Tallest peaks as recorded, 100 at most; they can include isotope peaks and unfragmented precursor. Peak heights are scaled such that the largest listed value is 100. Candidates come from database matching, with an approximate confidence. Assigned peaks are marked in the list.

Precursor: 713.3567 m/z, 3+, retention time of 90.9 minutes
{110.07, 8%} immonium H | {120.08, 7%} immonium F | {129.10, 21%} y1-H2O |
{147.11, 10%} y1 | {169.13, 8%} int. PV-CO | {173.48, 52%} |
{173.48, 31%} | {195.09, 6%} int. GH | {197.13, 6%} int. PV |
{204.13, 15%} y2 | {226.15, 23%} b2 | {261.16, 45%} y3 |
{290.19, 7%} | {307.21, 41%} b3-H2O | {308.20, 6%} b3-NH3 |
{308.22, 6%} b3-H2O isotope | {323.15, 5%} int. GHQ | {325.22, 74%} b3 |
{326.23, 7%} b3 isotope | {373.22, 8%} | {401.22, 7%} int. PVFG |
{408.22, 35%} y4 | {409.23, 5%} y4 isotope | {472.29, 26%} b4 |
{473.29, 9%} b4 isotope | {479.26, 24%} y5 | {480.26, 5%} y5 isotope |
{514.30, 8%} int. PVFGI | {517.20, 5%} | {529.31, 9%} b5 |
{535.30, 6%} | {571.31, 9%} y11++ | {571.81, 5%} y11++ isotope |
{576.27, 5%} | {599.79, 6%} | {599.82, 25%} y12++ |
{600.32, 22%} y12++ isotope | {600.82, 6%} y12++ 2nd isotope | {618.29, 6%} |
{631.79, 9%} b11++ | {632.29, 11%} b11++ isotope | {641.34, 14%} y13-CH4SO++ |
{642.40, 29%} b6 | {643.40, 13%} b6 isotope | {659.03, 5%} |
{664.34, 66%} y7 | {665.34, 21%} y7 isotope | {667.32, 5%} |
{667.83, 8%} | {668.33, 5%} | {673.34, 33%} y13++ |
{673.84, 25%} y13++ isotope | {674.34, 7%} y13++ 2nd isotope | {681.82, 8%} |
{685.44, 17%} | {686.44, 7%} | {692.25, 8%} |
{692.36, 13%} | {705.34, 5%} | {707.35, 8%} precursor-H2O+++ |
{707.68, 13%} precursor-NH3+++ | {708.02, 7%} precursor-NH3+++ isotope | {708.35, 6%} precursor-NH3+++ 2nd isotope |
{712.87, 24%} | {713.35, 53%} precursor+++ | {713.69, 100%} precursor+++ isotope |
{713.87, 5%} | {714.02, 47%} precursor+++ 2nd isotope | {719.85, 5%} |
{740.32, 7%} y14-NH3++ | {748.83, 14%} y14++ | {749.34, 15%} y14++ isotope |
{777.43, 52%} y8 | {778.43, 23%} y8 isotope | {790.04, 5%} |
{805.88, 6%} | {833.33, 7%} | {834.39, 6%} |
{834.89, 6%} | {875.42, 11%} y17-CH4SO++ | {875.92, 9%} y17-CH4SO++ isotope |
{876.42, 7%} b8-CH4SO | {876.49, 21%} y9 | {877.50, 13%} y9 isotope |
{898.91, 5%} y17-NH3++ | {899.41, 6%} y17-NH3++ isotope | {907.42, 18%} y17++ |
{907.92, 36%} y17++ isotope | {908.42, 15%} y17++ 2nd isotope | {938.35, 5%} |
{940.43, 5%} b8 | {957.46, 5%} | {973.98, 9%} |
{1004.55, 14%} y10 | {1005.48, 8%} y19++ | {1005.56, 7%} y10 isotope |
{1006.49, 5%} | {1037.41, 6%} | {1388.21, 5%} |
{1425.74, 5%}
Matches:
1) KPVFGIC[Trioxidation]M[Oxidation]GHQVLGQAFGGK, probable, 90%
Modifications: trioxidation on C7 and oxidation on M8 | Calculated mass: 2137.0449 Da | Precursor mass error: +1.6 ppm | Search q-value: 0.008 | Neutral mass: 2137.048 Da | Order taken from the database: G14-Q15

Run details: Source organism: Chlamydomonas reinhardtii. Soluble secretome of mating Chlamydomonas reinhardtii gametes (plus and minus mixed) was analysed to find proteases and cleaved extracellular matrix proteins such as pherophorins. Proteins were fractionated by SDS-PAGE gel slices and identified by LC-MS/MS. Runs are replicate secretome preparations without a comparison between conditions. The sample: material: soluble secretome of mating gametes; extract: SDS-PAGE gel slice, tryptic digest. Proteolysis was carried out with trypsin. Mass spectrometer: Orbitrap Fusion. Fragmentation method: HCD.